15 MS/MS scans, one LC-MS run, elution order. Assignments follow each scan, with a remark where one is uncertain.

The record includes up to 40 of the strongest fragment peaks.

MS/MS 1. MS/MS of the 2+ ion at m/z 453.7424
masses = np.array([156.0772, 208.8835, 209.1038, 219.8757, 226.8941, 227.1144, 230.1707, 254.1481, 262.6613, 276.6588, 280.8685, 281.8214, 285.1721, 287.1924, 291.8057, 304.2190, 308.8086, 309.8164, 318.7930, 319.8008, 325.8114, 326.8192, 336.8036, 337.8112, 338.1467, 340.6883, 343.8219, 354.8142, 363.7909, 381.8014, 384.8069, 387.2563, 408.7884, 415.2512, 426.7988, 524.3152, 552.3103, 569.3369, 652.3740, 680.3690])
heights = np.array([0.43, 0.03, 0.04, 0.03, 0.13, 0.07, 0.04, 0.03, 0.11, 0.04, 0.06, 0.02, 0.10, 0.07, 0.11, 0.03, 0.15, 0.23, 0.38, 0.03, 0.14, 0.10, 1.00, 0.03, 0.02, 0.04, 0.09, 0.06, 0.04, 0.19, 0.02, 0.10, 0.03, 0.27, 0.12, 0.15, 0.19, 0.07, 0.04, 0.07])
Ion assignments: none made
Top candidate: unidentified

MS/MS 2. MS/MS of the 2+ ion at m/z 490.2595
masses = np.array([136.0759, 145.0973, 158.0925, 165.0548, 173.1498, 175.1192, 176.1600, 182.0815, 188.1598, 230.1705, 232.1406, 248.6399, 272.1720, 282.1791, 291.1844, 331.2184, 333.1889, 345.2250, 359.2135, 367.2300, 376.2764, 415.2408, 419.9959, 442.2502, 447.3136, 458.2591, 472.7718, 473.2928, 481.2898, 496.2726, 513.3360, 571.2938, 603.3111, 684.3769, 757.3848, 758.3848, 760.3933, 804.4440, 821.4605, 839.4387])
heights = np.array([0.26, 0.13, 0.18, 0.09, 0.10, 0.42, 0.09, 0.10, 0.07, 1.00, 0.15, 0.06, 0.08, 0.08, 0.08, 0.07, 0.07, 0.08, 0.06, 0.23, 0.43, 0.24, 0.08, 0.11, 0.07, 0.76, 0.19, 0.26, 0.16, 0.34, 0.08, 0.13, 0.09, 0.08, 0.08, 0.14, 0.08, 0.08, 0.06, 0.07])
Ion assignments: none made
Top candidate: no peptide assigned

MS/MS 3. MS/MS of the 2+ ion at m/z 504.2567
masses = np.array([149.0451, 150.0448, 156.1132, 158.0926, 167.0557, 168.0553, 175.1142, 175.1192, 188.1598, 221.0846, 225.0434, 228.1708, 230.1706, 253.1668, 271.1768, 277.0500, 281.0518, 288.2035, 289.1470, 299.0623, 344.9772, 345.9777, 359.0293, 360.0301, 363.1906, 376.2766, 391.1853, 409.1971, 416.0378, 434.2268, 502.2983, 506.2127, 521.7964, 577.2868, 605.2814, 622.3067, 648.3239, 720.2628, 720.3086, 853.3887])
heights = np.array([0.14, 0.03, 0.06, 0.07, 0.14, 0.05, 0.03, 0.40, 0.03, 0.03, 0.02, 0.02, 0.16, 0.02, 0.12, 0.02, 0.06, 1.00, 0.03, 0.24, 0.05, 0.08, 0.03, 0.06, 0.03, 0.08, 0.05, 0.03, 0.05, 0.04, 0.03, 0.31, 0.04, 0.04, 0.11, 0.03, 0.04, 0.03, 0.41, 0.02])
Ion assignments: none made
Top candidate: no peptide assigned

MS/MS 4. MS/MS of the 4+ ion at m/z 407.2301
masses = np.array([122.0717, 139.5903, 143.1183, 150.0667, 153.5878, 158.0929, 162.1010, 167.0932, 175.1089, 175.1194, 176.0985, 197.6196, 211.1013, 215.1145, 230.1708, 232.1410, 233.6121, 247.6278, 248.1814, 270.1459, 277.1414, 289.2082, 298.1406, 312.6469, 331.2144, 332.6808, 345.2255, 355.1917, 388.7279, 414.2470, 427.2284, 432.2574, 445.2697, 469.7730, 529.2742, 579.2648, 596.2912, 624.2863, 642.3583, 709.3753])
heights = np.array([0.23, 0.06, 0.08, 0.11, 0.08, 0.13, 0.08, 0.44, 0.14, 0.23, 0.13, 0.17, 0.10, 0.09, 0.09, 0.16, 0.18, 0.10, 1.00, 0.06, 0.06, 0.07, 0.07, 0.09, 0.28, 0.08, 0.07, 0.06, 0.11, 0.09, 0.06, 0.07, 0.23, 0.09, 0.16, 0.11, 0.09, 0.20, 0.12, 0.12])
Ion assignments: none made
Top candidate: unknown

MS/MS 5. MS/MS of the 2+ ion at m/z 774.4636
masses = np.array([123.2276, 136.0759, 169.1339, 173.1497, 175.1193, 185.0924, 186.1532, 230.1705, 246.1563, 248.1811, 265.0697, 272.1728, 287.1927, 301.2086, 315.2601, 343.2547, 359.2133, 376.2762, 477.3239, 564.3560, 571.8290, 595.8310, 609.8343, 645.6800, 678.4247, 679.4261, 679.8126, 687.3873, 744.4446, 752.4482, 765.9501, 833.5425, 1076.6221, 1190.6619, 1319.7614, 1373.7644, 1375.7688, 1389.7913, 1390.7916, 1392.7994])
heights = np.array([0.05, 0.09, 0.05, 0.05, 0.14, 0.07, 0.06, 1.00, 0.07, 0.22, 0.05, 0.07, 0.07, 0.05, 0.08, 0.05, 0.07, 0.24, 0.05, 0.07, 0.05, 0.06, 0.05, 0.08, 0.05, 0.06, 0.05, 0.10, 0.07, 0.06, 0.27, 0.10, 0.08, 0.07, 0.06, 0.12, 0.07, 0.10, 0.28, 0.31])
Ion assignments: cleaved tag 230.1705, a1 315.2601, b1 343.2547, y1 376.2762, y2 477.3239, y3 564.3560, precursor-NH3²⁺ 765.9501, y5 833.5425, y7 1076.6221
Top candidate: [TMT6plex]-LENELRSTK[TMT6plex]
Estimated probability: 90%
Competing matches: none in contention
Modified residues: a TMT 6/10/11-plex tag on the N-terminus and a TMT 6/10/11-plex tag on K9
Molecular formula: C61[13C]8H120N16[15N]2O21
Error: +2.7 ppm
Explained intensity: 42%
Protein: Neurofilament light polypeptide (Nefl, P08551)

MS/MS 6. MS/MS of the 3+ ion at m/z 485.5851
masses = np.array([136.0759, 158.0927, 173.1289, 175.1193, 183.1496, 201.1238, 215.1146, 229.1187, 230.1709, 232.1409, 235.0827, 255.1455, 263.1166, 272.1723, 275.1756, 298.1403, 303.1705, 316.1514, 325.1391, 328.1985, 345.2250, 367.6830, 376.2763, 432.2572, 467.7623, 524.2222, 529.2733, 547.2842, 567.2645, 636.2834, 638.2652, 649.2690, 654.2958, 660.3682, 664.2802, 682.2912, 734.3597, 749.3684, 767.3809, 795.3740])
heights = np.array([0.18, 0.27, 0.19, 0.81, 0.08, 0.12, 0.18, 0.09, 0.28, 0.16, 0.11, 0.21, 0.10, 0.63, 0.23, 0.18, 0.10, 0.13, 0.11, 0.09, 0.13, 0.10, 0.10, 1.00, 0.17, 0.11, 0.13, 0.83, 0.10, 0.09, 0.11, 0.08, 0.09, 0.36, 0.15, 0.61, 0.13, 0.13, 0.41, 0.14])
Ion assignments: none made
Top candidate: no confident match

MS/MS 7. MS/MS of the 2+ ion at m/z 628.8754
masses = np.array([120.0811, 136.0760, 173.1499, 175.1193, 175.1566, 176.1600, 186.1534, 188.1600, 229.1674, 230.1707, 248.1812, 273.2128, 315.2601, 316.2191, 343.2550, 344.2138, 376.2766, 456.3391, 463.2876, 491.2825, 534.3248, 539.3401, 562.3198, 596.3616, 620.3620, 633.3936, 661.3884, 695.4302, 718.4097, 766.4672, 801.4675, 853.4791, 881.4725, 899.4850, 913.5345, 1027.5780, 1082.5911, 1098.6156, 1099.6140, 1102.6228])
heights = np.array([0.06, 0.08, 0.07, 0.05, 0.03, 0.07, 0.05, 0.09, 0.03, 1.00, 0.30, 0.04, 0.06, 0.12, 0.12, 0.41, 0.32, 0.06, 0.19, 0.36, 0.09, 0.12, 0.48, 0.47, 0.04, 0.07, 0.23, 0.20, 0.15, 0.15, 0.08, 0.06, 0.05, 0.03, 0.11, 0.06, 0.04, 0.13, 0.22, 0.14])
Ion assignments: none made
Top candidate: unassigned

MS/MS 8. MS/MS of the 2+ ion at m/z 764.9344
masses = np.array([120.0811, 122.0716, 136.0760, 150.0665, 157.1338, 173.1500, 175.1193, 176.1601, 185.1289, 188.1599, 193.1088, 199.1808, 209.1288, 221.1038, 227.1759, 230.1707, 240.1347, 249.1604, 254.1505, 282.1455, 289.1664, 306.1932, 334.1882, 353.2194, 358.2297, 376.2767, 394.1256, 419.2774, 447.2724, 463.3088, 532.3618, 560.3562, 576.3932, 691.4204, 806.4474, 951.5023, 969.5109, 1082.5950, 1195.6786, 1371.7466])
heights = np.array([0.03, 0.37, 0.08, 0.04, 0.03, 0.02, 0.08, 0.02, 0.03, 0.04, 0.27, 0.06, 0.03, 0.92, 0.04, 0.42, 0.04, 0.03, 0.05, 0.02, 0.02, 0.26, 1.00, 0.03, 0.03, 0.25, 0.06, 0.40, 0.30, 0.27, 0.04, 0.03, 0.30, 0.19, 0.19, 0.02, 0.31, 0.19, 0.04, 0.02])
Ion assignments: none made
Top candidate: none found

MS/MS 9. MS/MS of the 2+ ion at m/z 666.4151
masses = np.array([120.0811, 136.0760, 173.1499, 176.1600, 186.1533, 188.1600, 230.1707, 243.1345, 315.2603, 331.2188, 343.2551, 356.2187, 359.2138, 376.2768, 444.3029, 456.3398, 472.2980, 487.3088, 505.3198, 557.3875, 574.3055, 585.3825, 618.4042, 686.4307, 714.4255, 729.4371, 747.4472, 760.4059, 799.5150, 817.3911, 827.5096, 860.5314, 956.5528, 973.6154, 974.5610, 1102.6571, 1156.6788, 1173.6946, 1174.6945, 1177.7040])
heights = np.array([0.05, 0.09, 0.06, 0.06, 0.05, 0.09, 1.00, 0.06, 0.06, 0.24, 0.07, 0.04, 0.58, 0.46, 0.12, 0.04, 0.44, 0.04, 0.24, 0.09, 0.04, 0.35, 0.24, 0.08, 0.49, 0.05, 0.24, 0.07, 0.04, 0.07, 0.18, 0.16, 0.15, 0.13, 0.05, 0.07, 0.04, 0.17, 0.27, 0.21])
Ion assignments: cleaved tag 230.1707, internal LE 243.1345, a1 331.2188, internal LLE 356.2187, b1 359.2138, y1 376.2768, a2 444.3029, b2 472.2980, y6²⁺ 487.3088, y2 505.3198, a3 557.3875, b3 585.3825, y3 618.4042, a4 686.4307, b4 714.4255, y4-H2O 729.4371, y4 747.4472, a5 799.5150, b5 827.5096, y5 860.5314, b6 956.5528, y6 973.6154
Top candidate: [TMT6plex]-ELLELEK[TMT6plex]
Estimated probability: 85%
Competing matches: none in contention
Modified residues: a TMT 6/10/11-plex tag on the N-terminus and a TMT 6/10/11-plex tag on K7
Molecular formula: C55[13C]8H108N10[15N]2O18
Error: +3.2 ppm
Explained intensity: 78%
Protein: Protein piccolo (Pclo, Q9QYX7)

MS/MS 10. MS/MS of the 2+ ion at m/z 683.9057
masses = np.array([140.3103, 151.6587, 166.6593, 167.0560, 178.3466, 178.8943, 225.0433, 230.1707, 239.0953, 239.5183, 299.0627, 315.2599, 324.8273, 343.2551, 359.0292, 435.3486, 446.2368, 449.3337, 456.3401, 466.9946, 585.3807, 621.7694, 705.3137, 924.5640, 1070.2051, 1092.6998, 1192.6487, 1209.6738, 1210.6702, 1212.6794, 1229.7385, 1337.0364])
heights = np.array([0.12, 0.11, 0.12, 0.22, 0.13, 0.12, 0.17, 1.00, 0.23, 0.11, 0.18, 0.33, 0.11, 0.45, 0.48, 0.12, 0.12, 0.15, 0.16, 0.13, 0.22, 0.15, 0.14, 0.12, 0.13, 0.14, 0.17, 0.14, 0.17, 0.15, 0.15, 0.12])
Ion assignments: none made
Top candidate: no peptide assigned

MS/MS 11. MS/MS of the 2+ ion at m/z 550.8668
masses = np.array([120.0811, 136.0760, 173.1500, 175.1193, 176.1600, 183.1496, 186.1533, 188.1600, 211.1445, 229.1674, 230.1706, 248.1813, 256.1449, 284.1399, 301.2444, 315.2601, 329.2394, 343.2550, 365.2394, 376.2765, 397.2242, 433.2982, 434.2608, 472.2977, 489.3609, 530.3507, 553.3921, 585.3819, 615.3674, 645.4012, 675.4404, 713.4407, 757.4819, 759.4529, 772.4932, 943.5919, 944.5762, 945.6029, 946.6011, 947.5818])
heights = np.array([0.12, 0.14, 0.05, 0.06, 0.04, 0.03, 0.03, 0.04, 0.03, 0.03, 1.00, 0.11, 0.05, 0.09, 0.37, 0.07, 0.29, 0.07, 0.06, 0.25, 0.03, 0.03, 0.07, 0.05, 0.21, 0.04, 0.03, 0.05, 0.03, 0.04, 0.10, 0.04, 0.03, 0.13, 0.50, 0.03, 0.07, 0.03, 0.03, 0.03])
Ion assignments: none made
Top candidate: no confident match

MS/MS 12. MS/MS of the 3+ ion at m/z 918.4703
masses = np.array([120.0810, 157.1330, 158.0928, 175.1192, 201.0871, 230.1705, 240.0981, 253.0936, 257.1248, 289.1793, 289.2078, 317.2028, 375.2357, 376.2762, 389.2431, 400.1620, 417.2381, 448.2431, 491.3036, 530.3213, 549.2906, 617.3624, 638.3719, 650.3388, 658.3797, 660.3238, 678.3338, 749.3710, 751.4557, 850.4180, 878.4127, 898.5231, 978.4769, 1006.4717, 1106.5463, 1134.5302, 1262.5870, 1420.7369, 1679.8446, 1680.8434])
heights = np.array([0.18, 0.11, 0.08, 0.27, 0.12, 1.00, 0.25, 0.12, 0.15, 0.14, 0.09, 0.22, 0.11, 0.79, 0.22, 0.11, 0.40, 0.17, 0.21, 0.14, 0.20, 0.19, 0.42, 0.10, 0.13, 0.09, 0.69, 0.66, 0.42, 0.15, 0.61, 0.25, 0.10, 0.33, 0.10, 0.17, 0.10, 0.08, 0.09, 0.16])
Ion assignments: none made
Top candidate: no reliable match

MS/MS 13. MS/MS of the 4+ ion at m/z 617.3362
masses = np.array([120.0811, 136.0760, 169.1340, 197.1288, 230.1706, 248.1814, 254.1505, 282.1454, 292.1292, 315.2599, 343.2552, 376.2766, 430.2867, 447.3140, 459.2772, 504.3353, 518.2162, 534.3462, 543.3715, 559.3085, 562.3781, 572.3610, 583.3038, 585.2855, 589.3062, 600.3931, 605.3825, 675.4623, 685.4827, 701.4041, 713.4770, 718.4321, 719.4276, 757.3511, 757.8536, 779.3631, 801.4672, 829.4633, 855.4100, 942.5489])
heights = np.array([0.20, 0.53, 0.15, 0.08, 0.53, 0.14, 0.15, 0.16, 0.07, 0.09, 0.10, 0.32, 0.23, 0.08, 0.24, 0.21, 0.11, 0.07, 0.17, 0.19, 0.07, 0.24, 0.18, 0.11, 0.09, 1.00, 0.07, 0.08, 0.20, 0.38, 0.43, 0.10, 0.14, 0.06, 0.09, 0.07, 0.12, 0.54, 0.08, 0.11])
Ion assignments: none made
Top candidate: no peptide assigned

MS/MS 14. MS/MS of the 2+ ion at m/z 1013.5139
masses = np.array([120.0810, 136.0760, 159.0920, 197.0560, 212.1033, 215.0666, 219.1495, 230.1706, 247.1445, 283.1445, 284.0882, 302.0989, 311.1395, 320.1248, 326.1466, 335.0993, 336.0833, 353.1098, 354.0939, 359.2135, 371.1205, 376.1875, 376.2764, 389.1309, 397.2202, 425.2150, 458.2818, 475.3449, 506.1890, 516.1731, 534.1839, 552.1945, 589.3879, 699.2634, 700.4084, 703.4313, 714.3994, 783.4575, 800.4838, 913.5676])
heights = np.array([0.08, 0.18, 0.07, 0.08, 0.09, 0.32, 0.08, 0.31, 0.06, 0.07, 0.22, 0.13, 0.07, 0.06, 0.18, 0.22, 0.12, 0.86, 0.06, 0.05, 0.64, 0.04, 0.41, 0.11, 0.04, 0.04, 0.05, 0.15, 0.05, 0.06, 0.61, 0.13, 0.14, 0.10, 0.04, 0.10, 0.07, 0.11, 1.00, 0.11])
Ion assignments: none made
Top candidate: not identified

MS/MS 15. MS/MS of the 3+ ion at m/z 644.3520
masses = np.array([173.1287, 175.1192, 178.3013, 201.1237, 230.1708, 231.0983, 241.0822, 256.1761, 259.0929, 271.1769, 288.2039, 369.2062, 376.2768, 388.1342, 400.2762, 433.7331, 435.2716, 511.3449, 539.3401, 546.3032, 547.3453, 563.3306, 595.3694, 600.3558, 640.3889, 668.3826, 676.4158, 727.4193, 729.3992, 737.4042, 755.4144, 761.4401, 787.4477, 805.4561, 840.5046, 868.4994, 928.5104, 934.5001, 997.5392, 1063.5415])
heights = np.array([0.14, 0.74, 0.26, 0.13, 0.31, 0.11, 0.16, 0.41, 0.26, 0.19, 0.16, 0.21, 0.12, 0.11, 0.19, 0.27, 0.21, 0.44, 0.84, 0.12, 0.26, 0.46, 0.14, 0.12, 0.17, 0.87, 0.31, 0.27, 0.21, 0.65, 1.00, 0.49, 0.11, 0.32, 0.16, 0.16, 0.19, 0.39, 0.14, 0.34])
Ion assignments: none made
Top candidate: unknown

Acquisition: Organism of origin: Mus musculus. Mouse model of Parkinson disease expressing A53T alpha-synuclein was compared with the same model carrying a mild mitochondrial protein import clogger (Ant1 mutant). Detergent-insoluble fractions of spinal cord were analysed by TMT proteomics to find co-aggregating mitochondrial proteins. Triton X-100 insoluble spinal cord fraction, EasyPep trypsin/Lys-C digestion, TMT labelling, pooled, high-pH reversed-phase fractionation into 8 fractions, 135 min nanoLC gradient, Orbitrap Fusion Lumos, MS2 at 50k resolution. Conditions of this sample: material: spinal cord, Triton X-100 insoluble fraction; extract: 0.5% Triton X-100 insoluble fraction. enzyme=trypsin. The peptides were measured on Orbitrap Fusion Lumos.